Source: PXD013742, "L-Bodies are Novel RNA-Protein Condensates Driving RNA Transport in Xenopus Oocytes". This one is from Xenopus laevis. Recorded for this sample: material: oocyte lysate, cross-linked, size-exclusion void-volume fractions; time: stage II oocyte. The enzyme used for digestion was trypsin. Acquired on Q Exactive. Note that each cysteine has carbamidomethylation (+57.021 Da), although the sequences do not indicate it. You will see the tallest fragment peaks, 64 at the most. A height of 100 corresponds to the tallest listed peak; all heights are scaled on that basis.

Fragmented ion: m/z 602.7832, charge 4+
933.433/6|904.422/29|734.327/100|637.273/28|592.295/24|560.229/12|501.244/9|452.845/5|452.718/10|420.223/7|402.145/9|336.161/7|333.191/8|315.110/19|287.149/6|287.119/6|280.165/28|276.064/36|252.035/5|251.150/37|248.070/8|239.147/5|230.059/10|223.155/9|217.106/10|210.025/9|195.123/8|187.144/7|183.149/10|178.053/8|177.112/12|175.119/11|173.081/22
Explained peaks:
a2 223.155
internal-CS-H2O 230.059
internal-CS 248.070
b2 251.150
internal-CD 276.064
internal-PGC 315.110
y2 333.191
internal-PGCS 402.145
y3 420.223
b8++ 452.718
b9++ 501.244
b11-H2O++ 592.295
y5 637.273
y6 734.327
b8 904.422
Match: HLSVHSNEPLSVCDVPGCSWK 90%
Share of listed intensity explained: 66%
Bond coverage: 7 of 20
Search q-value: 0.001
Precursor neutral mass: 2407.104 Da
Order not fixed by the main ion series: H1-L2, S3-E8, L10-V15, G17-C18, W20-K21